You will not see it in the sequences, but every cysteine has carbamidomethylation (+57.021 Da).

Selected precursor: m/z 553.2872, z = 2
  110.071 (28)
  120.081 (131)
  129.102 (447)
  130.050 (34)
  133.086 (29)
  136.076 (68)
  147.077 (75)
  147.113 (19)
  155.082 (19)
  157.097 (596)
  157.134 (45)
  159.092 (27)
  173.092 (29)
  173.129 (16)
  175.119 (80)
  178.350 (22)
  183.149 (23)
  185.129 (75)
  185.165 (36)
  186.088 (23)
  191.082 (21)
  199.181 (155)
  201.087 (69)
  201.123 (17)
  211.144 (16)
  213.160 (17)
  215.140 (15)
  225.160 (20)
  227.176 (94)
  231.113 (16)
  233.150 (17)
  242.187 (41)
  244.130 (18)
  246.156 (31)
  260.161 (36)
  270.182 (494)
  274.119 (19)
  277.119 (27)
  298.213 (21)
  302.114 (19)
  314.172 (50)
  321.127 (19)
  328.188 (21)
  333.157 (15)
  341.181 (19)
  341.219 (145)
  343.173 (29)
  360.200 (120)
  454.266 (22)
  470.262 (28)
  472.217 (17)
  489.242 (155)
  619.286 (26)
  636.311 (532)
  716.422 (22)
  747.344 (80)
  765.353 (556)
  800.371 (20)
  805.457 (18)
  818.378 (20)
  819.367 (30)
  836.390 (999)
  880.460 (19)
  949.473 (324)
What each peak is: 175.119 (y_1), 246.156 (y_2), 360.200 (y_3), 489.242 (y_4), 636.311 (y_5), 765.353 (y_6), 836.390 (y_7), 949.473 (y_8), 157.097 (b_1), 270.182 (b_2), 341.219 (b_3), 470.262 (b_4), 343.173 (y_3-NH3), 472.217 (y_4-NH3), 619.286 (y_5-NH3), 747.344 (y_6-H2O), 818.378 (y_7-H2O), 819.367 (y_7-NH3), 129.102 (a_1), 242.187 (a_2), 157.134 (int LA-CO), 173.092 (int AE-CO), 185.129 (int LA), 186.088 (int NA), 201.087 (int AE), 277.119 (int EF), 314.172 (int LAE), 120.081 (immonium F)
Best match: (carb)-LLAEFENAR, probability 85%; or something else, probability 15%
Modified residues: carbamylation on the N-terminus | Monoisotopic mass: 1104.5564 Da | Explained intensity: 83% | Backbone bonds with an ion: 8 of 8 | Observed mass: 1104.560 Da

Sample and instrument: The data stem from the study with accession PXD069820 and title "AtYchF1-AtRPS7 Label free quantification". Taxon: Arabidopsis thaliana. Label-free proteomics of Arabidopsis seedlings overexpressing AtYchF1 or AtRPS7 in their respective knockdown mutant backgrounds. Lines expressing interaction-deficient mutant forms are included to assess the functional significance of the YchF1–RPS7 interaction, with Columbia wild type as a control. Sample conditions: material: whole seedlings; time: 11 days old. Digestion enzyme: trypsin. Mass spectrometer Orbitrap Fusion Lumos, fragmentation HCD.